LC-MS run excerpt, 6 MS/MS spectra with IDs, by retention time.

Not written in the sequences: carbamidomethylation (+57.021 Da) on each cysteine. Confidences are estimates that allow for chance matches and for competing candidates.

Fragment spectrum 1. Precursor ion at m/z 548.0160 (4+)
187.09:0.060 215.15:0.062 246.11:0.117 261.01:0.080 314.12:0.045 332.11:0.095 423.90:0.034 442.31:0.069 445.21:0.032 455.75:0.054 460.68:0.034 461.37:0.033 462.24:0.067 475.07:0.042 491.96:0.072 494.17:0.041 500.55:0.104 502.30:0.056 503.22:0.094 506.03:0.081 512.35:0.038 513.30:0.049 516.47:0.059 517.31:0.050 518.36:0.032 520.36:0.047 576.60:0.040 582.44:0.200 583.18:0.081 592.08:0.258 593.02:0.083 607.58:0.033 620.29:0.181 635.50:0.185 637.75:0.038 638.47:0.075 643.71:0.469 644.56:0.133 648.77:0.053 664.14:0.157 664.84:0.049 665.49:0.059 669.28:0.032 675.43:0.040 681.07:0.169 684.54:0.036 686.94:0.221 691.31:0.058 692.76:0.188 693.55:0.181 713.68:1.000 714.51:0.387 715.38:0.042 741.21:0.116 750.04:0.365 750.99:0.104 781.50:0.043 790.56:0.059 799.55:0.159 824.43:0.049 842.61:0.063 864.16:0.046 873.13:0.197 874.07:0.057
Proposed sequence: MEALFVNDSISVHHFTDAR, 99%
Modifications: none; Explained intensity: 55%; Backbone bonds with an ion: 10 of 18; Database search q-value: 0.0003
Marked peaks:
187.09:0.060[unknown] 215.15:0.062[unknown] 246.11:0.117[y2] 261.01:0.080[b2] 314.12:0.045[b3-18] 332.11:0.095[b3] 423.90:0.034[unknown] 442.31:0.069[unknown] 445.21:0.032[unknown] 455.75:0.054[unknown] 460.68:0.034[unknown] 461.37:0.033[unknown] 462.24:0.067[y4] 475.07:0.042[unknown] 491.96:0.072[unknown] 494.17:0.041[unknown] 500.55:0.104[y13^3] 502.30:0.056[unknown] 503.22:0.094[unknown] 506.03:0.081[unknown] 512.35:0.038[unknown] 513.30:0.049[unknown] 516.47:0.059[unknown] 517.31:0.050[unknown] 518.36:0.032[unknown] 520.36:0.047[unknown] 576.60:0.040[unknown] 582.44:0.200[y15^3] 583.18:0.081[unknown] 592.08:0.258[y10^2 or b5] 593.02:0.083[unknown] 607.58:0.033[unknown] 620.29:0.181[y16^3] 635.50:0.185[y11^2] 637.75:0.038[unknown] 638.47:0.075[unknown] 643.71:0.469[y17^3] 644.56:0.133[unknown] 648.77:0.053[unknown] 664.14:0.157[unknown] 664.84:0.049[unknown] 665.49:0.059[unknown] 669.28:0.032[unknown] 675.43:0.040[unknown] 681.07:0.169[unknown] 684.54:0.036[unknown] 686.94:0.221[y18^3] 691.31:0.058[b6] 692.76:0.188[y12^2] 693.55:0.181[unknown] 713.68:1.000[b13-18^2 or b13-17^2] 714.51:0.387[unknown] 715.38:0.042[unknown] 741.21:0.116[unknown] 750.04:0.365[y13^2] 750.99:0.104[unknown] 781.50:0.043[unknown] 790.56:0.059[unknown] 799.55:0.159[y14^2] 824.43:0.049[unknown] 842.61:0.063[unknown] 864.16:0.046[unknown] 873.13:0.197[y15^2] 874.07:0.057[unknown]

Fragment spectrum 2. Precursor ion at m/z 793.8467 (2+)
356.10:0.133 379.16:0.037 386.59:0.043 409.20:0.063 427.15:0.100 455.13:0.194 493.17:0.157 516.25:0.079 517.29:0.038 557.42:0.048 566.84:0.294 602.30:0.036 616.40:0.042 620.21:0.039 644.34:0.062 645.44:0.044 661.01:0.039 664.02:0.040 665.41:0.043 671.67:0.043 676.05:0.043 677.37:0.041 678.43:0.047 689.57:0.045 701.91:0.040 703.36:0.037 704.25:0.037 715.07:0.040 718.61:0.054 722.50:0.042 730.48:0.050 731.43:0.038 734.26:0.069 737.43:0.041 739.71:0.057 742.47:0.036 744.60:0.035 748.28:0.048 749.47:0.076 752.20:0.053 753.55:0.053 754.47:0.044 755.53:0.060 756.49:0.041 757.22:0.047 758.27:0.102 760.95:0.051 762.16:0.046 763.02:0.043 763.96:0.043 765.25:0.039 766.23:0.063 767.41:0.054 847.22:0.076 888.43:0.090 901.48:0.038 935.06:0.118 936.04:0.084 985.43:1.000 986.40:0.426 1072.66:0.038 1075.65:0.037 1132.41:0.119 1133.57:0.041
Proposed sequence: (pyro)-QDEVFPDEQHFGR, 99%
Modifications: cyclisation to pyroglutamate on the N-terminus; Explained intensity: 53%; Backbone bonds with an ion: 7 of 12; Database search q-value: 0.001
Marked peaks:
356.10:0.133[b3] 379.16:0.037[y3] 386.59:0.043[unknown] 409.20:0.063[unknown] 427.15:0.100[a4] 455.13:0.194[b4] 493.17:0.157[y8^2] 516.25:0.079[y4] 517.29:0.038[unknown] 557.42:0.048[unknown] 566.84:0.294[y9^2] 602.30:0.036[b5] 616.40:0.042[unknown] 620.21:0.039[unknown] 644.34:0.062[y5] 645.44:0.044[unknown] 661.01:0.039[unknown] 664.02:0.040[unknown] 665.41:0.043[unknown] 671.67:0.043[unknown] 676.05:0.043[unknown] 677.37:0.041[unknown] 678.43:0.047[unknown] 689.57:0.045[unknown] 701.91:0.040[unknown] 703.36:0.037[unknown] 704.25:0.037[unknown] 715.07:0.040[unknown] 718.61:0.054[unknown] 722.50:0.042[unknown] 730.48:0.050[unknown] 731.43:0.038[unknown] 734.26:0.069[unknown] 737.43:0.041[unknown] 739.71:0.057[unknown] 742.47:0.036[unknown] 744.60:0.035[unknown] 748.28:0.048[unknown] 749.47:0.076[unknown] 752.20:0.053[unknown] 753.55:0.053[unknown] 754.47:0.044[unknown] 755.53:0.060[unknown] 756.49:0.041[unknown] 757.22:0.047[unknown] 758.27:0.102[unknown] 760.95:0.051[unknown] 762.16:0.046[unknown] 763.02:0.043[unknown] 763.96:0.043[unknown] 765.25:0.039[unknown] 766.23:0.063[unknown] 767.41:0.054[unknown] 847.22:0.076[unknown] 888.43:0.090[y7] 901.48:0.038[unknown] 935.06:0.118[unknown] 936.04:0.084[unknown] 985.43:1.000[y8] 986.40:0.426[y8 13C] 1072.66:0.038[unknown] 1075.65:0.037[unknown] 1132.41:0.119[y9] 1133.57:0.041[y9 13C]

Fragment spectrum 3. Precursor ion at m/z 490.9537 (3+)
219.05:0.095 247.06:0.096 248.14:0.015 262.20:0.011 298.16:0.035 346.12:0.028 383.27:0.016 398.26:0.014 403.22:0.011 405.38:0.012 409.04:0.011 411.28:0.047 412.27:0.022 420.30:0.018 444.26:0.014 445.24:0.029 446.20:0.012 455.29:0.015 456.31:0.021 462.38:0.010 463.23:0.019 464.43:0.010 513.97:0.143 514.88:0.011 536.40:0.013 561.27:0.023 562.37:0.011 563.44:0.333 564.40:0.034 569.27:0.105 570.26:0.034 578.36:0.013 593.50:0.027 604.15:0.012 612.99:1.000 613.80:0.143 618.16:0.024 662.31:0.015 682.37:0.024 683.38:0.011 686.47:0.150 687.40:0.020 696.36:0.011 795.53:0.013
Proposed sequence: VFVVGGHITPFLGK, 99%
Modifications: none; Explained intensity: 74%; Backbone bonds with an ion: 5 of 13; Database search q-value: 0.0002
Marked peaks:
219.05:0.095[a2] 247.06:0.096[b2] 248.14:0.015[unknown] 262.20:0.011[unknown] 298.16:0.035[unknown] 346.12:0.028[b3] 383.27:0.016[unknown] 398.26:0.014[unknown] 403.22:0.011[unknown] 405.38:0.012[unknown] 409.04:0.011[unknown] 411.28:0.047[unknown] 412.27:0.022[unknown] 420.30:0.018[unknown] 444.26:0.014[unknown] 445.24:0.029[b4] 446.20:0.012[unknown] 455.29:0.015[unknown] 456.31:0.021[unknown] 462.38:0.010[unknown] 463.23:0.019[unknown] 464.43:0.010[unknown] 513.97:0.143[y10^2] 514.88:0.011[unknown] 536.40:0.013[unknown] 561.27:0.023[y5] 562.37:0.011[y5 13C] 563.44:0.333[y11^2] 564.40:0.034[unknown] 569.27:0.105[b11-18^2 or b11-17^2] 570.26:0.034[unknown] 578.36:0.013[unknown] 593.50:0.027[unknown] 604.15:0.012[unknown] 612.99:1.000[y12^2] 613.80:0.143[unknown] 618.16:0.024[unknown] 662.31:0.015[unknown] 682.37:0.024[unknown] 683.38:0.011[unknown] 686.47:0.150[y13^2] 687.40:0.020[unknown] 696.36:0.011[unknown] 795.53:0.013[unknown]

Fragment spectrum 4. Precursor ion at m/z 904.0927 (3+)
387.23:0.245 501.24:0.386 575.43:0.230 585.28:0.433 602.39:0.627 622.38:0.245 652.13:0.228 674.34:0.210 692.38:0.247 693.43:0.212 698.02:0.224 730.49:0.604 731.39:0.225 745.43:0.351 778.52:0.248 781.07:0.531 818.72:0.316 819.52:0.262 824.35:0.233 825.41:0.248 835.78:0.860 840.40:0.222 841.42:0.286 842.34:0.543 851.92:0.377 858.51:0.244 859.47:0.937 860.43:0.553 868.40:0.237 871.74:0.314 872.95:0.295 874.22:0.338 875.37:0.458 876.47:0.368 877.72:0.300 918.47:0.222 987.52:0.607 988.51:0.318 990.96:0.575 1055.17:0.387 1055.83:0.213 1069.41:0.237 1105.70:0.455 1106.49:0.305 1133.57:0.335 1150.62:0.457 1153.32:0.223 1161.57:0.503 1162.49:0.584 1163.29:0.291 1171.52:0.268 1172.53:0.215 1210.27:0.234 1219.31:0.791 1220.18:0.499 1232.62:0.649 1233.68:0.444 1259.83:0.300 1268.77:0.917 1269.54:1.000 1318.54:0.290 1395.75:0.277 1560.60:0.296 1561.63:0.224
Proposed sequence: EAEEHVVDDFFLEYQEQTNLVR, 99%
Modifications: none; Explained intensity: 46%; Backbone bonds with an ion: 11 of 21; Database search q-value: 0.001
Marked peaks:
387.23:0.245[y3] 501.24:0.386[y4] 575.43:0.230[unknown] 585.28:0.433[unknown] 602.39:0.627[y5] 622.38:0.245[unknown] 652.13:0.228[unknown] 674.34:0.210[unknown] 692.38:0.247[unknown] 693.43:0.212[unknown] 698.02:0.224[unknown] 730.49:0.604[y6] 731.39:0.225[y6 13C] 745.43:0.351[unknown] 778.52:0.248[unknown] 781.07:0.531[b13^2] 818.72:0.316[unknown] 819.52:0.262[unknown] 824.35:0.233[unknown] 825.41:0.248[unknown] 835.78:0.860[unknown] 840.40:0.222[unknown] 841.42:0.286[y7-18] 842.34:0.543[unknown] 851.92:0.377[unknown] 858.51:0.244[unknown] 859.47:0.937[y7] 860.43:0.553[y7 13C] 868.40:0.237[unknown] 871.74:0.314[unknown] 872.95:0.295[unknown] 874.22:0.338[unknown] 875.37:0.458[unknown] 876.47:0.368[unknown] 877.72:0.300[unknown] 918.47:0.222[unknown] 987.52:0.607[y8] 988.51:0.318[y8 13C] 990.96:0.575[b16^2] 1055.17:0.387[b17^2] 1055.83:0.213[unknown] 1069.41:0.237[unknown] 1105.70:0.455[b18^2] 1106.49:0.305[unknown] 1133.57:0.335[unknown] 1150.62:0.457[y9] 1153.32:0.223[unknown] 1161.57:0.503[unknown] 1162.49:0.584[b19^2] 1163.29:0.291[unknown] 1171.52:0.268[b10] 1172.53:0.215[b10 13C] 1210.27:0.234[b20-18^2] 1219.31:0.791[b20^2] 1220.18:0.499[unknown] 1232.62:0.649[unknown] 1233.68:0.444[unknown] 1259.83:0.300[b21-18^2] 1268.77:0.917[b21^2] 1269.54:1.000[unknown] 1318.54:0.290[b11] 1395.75:0.277[unknown] 1560.60:0.296[b13] 1561.63:0.224[b13 13C]

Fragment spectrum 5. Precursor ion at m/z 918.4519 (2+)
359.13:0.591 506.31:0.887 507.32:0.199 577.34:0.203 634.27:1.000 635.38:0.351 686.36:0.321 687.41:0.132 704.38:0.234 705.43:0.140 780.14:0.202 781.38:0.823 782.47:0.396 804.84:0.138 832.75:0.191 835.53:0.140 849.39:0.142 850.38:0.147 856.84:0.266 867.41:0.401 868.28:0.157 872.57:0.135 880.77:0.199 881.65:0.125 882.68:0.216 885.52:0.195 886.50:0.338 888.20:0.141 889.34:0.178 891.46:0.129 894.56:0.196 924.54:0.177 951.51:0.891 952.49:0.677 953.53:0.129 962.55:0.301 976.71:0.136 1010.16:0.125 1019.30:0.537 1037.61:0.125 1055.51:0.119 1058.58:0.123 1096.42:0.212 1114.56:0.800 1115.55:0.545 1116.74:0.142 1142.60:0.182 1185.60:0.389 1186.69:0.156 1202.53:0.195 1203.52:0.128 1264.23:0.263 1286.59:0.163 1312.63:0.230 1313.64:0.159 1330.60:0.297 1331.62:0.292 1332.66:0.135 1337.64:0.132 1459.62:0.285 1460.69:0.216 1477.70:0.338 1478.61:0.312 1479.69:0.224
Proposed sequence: SVFESTAYGLFGAFPSR, 99%
Modifications: none; Explained intensity: 66%; Backbone bonds with an ion: 10 of 16; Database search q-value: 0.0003
Marked peaks:
359.13:0.591[y3] 506.31:0.887[y4] 507.32:0.199[y4 13C] 577.34:0.203[y5] 634.27:1.000[y6] 635.38:0.351[y6 13C] 686.36:0.321[unknown] 687.41:0.132[unknown] 704.38:0.234[b7-18] 705.43:0.140[b7-18 13C] 780.14:0.202[unknown] 781.38:0.823[y7] 782.47:0.396[y7 13C] 804.84:0.138[unknown] 832.75:0.191[unknown] 835.53:0.140[unknown] 849.39:0.142[unknown] 850.38:0.147[unknown] 856.84:0.266[unknown] 867.41:0.401[b8-18] 868.28:0.157[b8-18 13C] 872.57:0.135[unknown] 880.77:0.199[unknown] 881.65:0.125[unknown] 882.68:0.216[unknown] 885.52:0.195[b8] 886.50:0.338[unknown] 888.20:0.141[unknown] 889.34:0.178[unknown] 891.46:0.129[unknown] 894.56:0.196[y8] 924.54:0.177[unknown] 951.51:0.891[y9] 952.49:0.677[y9 13C] 953.53:0.129[unknown] 962.55:0.301[unknown] 976.71:0.136[unknown] 1010.16:0.125[unknown] 1019.30:0.537[unknown] 1037.61:0.125[unknown] 1055.51:0.119[b10] 1058.58:0.123[unknown] 1096.42:0.212[unknown] 1114.56:0.800[y10] 1115.55:0.545[y10 13C] 1116.74:0.142[unknown] 1142.60:0.182[unknown] 1185.60:0.389[y11] 1186.69:0.156[y11 13C] 1202.53:0.195[b11] 1203.52:0.128[b11 13C] 1264.23:0.263[unknown] 1286.59:0.163[y12] 1312.63:0.230[b13-18] 1313.64:0.159[b13-18 13C] 1330.60:0.297[b13] 1331.62:0.292[b13 13C] 1332.66:0.135[unknown] 1337.64:0.132[unknown] 1459.62:0.285[b14-18] 1460.69:0.216[b14-18 13C] 1477.70:0.338[b14] 1478.61:0.312[b14 13C] 1479.69:0.224[unknown]

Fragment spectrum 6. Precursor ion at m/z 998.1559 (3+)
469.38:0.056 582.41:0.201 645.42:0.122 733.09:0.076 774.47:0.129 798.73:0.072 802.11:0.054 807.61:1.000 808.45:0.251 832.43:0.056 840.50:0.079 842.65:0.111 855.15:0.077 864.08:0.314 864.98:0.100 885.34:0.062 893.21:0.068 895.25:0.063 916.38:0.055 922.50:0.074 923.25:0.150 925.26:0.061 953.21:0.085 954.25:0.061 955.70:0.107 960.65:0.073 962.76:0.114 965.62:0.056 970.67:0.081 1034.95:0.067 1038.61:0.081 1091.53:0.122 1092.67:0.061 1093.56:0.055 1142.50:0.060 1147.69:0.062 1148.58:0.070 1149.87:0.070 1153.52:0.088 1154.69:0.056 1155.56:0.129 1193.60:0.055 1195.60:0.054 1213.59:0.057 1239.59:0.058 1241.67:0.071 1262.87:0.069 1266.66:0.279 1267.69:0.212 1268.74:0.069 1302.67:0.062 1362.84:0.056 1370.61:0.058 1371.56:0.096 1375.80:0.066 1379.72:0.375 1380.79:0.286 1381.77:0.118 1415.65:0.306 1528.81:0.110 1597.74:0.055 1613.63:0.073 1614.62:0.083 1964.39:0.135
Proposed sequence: VEPAAVQTELDIIPDYFGM(ox)IESGQEPK, 90%
Modifications: oxidation on M19; Explained intensity: 44%; Backbone bonds with an ion: 8 of 26; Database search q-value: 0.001
Marked peaks:
469.38:0.056[unknown] 582.41:0.201[unknown] 645.42:0.122[y6] 733.09:0.076[unknown] 774.47:0.129[y7] 798.73:0.072[unknown] 802.11:0.054[unknown] 807.61:1.000[y14^2] 808.45:0.251[unknown] 832.43:0.056[unknown] 840.50:0.079[unknown] 842.65:0.111[unknown] 855.15:0.077[unknown] 864.08:0.314[y15^2] 864.98:0.100[unknown] 885.34:0.062[unknown] 893.21:0.068[unknown] 895.25:0.063[unknown] 916.38:0.055[unknown] 922.50:0.074[unknown] 923.25:0.150[unknown] 925.26:0.061[unknown] 953.21:0.085[unknown] 954.25:0.061[unknown] 955.70:0.107[unknown] 960.65:0.073[unknown] 962.76:0.114[unknown] 965.62:0.056[unknown] 970.67:0.081[unknown] 1034.95:0.067[unknown] 1038.61:0.081[b10] 1091.53:0.122[y10] 1092.67:0.061[y10 13C] 1093.56:0.055[unknown] 1142.50:0.060[unknown] 1147.69:0.062[unknown] 1148.58:0.070[unknown] 1149.87:0.070[unknown] 1153.52:0.088[b11] 1154.69:0.056[b11 13C] 1155.56:0.129[unknown] 1193.60:0.055[unknown] 1195.60:0.054[unknown] 1213.59:0.057[y21^2] 1239.59:0.058[unknown] 1241.67:0.071[unknown] 1262.87:0.069[unknown] 1266.66:0.279[b12] 1267.69:0.212[b12 13C] 1268.74:0.069[unknown] 1302.67:0.062[unknown] 1362.84:0.056[unknown] 1370.61:0.058[unknown] 1371.56:0.096[unknown] 1375.80:0.066[unknown] 1379.72:0.375[b13] 1380.79:0.286[b13 13C] 1381.77:0.118[unknown] 1415.65:0.306[unknown] 1528.81:0.110[unknown] 1597.74:0.055[unknown] 1613.63:0.073[y14] 1614.62:0.083[y14 13C] 1964.39:0.135[unknown]

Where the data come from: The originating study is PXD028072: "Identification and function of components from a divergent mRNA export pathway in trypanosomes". The sample is from Trypanosoma cruzi Dm28c. The peptides result from digestion with trypsin. Instrument | LTQ Orbitrap XL ETD. Fragment m/z values are accurate only to about 0.5.